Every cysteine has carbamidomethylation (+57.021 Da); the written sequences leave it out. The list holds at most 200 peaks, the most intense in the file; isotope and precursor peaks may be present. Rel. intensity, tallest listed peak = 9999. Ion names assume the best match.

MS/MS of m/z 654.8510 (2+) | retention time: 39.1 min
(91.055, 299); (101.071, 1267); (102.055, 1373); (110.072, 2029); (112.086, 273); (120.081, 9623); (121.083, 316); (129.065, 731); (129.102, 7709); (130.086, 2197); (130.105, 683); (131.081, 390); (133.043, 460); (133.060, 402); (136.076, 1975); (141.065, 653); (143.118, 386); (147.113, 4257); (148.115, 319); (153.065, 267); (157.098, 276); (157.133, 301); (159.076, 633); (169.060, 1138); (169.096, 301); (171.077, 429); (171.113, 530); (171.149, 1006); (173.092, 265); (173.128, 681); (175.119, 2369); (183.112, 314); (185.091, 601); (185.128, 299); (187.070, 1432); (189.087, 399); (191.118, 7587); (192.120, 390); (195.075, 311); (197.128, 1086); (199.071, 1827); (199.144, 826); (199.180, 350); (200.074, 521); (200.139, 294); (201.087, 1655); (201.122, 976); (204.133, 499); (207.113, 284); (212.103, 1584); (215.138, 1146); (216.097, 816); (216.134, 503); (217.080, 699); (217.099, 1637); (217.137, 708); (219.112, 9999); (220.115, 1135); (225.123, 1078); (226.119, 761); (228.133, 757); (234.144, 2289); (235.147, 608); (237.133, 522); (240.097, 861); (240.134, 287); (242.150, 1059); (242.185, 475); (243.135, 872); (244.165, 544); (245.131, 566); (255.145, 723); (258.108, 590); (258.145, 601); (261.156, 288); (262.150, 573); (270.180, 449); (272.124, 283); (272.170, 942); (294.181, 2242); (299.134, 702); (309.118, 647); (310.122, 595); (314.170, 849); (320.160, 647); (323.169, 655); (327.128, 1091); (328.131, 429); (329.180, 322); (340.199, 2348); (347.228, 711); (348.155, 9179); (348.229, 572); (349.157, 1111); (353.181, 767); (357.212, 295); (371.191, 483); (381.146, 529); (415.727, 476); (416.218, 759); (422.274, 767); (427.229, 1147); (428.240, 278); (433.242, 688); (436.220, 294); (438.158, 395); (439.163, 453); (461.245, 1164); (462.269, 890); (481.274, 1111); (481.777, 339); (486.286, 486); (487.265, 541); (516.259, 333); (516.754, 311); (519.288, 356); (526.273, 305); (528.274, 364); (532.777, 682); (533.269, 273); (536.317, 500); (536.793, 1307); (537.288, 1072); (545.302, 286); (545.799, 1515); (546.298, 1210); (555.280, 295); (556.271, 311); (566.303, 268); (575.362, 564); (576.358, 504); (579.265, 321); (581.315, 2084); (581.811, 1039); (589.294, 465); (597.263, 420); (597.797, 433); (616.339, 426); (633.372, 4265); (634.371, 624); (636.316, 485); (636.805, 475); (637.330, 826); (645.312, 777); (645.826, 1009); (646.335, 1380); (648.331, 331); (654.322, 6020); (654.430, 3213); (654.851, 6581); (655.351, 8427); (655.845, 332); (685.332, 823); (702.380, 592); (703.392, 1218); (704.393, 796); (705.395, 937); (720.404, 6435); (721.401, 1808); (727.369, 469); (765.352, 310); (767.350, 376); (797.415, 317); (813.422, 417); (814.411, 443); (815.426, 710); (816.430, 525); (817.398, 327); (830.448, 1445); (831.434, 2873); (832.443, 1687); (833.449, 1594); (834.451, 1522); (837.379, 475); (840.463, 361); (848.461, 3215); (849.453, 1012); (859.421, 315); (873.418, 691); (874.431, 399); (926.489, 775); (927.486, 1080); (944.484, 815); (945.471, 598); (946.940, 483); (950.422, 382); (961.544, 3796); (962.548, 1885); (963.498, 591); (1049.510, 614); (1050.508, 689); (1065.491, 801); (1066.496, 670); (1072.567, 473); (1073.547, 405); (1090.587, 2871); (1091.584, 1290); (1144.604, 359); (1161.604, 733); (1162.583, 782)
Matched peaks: y1 = 147.113; y2 = 294.181; y3 = 422.274; y4 = 536.317; y5 = 633.372; y6 = 720.404; y7 = 848.461; y8 = 961.544; y8 2+ = 481.274; y9 = 1090.587; y9 2+ = 545.799; y10 2+ = 581.315; b2 = 219.112; b3 = 348.155; b5 = 589.294; b10 = 1162.583; y1-H2O = 129.102; y1-NH3 = 130.086; y4-NH3 = 519.288; y5-NH3 = 616.339; y7-H2O = 830.448; y7-NH3 = 831.434; y7-H2O 2+ = 415.727; y7-NH3 2+ = 416.218; y9-H2O = 1072.567; y9-H2O 2+ = 536.793; y9-NH3 2+ = 537.288; y10-NH3 = 1144.604; a2 = 191.118; a3 = 320.160; parent-NH3 2+ = 646.335; parent 2+ = 654.851; int SP-CO = 157.098; int AE-CO = 173.092; int SP = 185.091; int AE = 201.087; int PN = 212.103; int EL-CO = 215.138; int QS = 216.097; int EL-H2O = 225.123; int LQ = 242.150; int EL = 243.135; int SPN = 299.134; int AEL = 314.170; int LQS = 329.180; int PNK = 340.199; int ELQ-H2O = 353.181; int ELQ = 371.191; int SPNK = 427.229; int PNKF = 487.265; immonium Q = 101.071; immonium E = 102.055; immonium F = 120.081; immonium F isotope = 121.083; y1-H2O isotope = 130.105; y1 isotope = 148.115; a2 isotope = 192.120; b2 isotope = 220.115; b3 isotope = 349.157; y8 2+ isotope = 481.777; y9 2+ isotope = 546.298; y10 2+ isotope = 581.811; y5 isotope = 634.371; parent 2+ isotope = 655.351; y6 isotope = 721.401; y8 isotope = 962.548; y9 isotope = 1091.584
Plausible peptides:
#1 FAELQSPNKFK - 99%
Chemical formula: C61H93N15O17 | Monoisotopic mass: 1307.6874 Da | Explained intensity: 59% | Bond coverage: 10 of 10 | Organism: Mus musculus
Probable co-eluting peptide: EGASEEEINLSK (2+), giving b2 = 187.070; y2 = 234.144; b3 = 258.108; y3 = 347.228; y6 = 703.392; y7 = 832.443

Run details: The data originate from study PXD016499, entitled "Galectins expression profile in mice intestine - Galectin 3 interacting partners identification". Organism: Mus musculus. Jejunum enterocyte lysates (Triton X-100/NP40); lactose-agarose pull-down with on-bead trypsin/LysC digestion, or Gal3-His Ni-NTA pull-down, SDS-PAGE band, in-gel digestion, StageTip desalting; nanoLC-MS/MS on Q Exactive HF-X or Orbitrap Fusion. Experimental condition: strain: C57BL/6; material: jejunum enterocytes. The peptides come from proteins digested with trypsin. Ions fragmented via HCD.